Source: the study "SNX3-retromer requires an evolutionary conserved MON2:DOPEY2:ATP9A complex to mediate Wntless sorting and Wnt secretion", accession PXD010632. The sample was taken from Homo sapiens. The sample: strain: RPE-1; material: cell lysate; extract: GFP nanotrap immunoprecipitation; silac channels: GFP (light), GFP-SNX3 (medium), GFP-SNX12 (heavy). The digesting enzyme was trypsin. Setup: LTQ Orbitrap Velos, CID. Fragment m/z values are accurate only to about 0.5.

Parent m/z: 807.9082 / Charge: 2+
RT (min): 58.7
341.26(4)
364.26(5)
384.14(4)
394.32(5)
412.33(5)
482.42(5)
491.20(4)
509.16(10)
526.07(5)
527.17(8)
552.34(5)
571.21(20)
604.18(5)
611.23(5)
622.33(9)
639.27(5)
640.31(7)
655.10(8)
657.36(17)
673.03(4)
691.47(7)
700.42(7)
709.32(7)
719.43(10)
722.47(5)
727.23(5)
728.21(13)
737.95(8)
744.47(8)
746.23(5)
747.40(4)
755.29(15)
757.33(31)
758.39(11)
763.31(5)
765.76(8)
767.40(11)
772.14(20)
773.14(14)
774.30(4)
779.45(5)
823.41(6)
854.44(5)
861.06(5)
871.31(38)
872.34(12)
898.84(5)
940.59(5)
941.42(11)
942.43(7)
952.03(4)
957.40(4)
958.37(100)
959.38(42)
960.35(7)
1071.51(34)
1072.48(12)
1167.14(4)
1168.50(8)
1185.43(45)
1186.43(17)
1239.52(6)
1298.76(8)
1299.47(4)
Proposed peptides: {"AASSLNLSNGETESVK[+8.0142]": "99%"}
Modifications: a heavy SILAC label on K16
Chemical formula: C59[13C]6H111N17[15N]2O28
Theoretical neutral mass: 1613.7988 Da
Precursor mass error: +1.9 ppm
Explained intensity: 64%
Source protein: Mitogen-activated protein kinase kinase kinase kinase 4 (MAP4K4, O95819)
Protein's organism: Homo sapiens
Residues whose order the peaks leave open: A1-S4, T12-E13, S14-K16
Marked peaks: y(9) (958.37) | y(11) (1185.43) | y(9)+i (959.38) | y(8) (871.31) | y(10) (1071.51) | y(7) (757.33) | y(5) (571.21) | y(11)+i (1186.43) | b(7) (657.36) | y(8)+i (872.34) | y(10)+i (1072.48) | y(7)+i (758.39) | y(9)-NH3 (941.42) | y(11)-NH3 (1168.50) | b(8) (744.47) | y(12) (1298.76) | b(6)-NH3 (527.17) | y(9)-NH3+i (942.43) | y(6) (700.42) | b(7)-NH3 (640.31) | b(8)-NH3 (727.23) | b(7)-H2O (639.27) | y(8)-NH3 (854.44) | b(5)-H2O (412.33) | y(3) (341.26)